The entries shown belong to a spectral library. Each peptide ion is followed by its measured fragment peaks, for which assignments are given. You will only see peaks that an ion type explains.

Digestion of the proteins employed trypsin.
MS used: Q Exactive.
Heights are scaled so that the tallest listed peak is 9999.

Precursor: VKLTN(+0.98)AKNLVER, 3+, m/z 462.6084
175.119 9999 [y1]
403.230 2596 [y3]
415.247 4606 [y7++]
472.760 3117 [y8++]
516.314 2592 [y4]
523.284 4355 [y9++]
579.827 2835 [y10++]
630.356 8778 [y5]
643.877 693 [y11++]
758.456 645 [y6]
829.489 1801 [y7]
944.512 3936 [y8]
Probability: 99%